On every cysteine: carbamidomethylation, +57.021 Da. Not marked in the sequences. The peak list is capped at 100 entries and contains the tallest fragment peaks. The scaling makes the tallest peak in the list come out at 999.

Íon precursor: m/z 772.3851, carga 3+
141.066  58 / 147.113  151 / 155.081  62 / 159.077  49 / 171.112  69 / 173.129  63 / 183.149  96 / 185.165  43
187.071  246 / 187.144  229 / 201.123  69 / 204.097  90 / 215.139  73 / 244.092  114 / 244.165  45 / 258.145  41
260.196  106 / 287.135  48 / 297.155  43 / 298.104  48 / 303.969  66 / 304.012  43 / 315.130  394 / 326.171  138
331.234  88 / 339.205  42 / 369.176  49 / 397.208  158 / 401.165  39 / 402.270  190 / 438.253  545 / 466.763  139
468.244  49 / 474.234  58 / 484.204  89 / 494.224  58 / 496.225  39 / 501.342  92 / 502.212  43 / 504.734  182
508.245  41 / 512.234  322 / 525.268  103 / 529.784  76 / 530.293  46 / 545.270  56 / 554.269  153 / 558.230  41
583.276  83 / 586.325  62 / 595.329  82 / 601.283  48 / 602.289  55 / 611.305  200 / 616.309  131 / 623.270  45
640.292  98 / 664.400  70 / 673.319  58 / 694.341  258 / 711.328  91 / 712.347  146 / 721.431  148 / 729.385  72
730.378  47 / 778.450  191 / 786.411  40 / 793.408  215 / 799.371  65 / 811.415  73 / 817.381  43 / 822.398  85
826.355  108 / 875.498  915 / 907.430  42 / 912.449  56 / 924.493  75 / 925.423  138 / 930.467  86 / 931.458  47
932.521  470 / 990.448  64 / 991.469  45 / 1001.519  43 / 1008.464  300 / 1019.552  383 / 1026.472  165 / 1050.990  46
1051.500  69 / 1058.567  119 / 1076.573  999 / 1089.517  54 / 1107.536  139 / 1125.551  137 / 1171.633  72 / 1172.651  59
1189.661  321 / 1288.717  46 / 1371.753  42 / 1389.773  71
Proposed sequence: no reliable match

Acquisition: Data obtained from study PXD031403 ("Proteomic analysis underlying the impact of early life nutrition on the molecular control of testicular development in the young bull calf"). Sample organism: Bos taurus. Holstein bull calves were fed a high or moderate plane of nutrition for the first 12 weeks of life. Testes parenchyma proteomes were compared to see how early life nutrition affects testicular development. Sample details: material: testes parenchyma. Proteolytic enzyme: trypsin. The instrument in this experiment was Q Exactive; ions were fragmented by HCD.